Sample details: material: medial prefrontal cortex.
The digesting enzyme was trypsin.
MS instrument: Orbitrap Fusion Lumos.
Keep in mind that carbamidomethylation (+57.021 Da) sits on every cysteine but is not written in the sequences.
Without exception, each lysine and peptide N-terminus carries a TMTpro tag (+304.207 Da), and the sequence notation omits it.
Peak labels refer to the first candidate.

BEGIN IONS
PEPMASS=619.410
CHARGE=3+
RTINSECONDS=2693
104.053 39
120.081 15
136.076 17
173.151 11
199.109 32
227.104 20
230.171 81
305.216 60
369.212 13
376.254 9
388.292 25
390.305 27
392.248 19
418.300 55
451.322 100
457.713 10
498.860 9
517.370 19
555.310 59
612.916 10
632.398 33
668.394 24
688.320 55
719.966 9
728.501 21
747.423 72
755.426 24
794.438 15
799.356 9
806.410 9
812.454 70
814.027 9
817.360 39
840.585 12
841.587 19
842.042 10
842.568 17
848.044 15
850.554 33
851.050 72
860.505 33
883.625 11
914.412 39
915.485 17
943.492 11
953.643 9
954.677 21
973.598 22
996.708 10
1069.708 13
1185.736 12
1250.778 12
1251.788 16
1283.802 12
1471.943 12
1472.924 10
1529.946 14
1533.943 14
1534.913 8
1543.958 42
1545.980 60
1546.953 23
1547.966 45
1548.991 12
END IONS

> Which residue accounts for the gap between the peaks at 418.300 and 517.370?
They sit 99.070 apart, and that matches valine (V) (residue mass 99.068).

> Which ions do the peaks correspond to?
451.322,y1
883.625,y2
996.708,y3
498.860,y3^2
612.916,y5^2
719.966,y7^2
418.300,b1
517.370,b2
632.398,b3
747.423,b4
860.505,b5
973.598,b6
390.305,a1
305.216,whole tag

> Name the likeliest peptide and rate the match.
#1 LVDDILKK, 0.99

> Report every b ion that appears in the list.
b1, b2, b3, b4, b5 and b6.

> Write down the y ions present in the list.
y1, y2, y3, y5 and y7.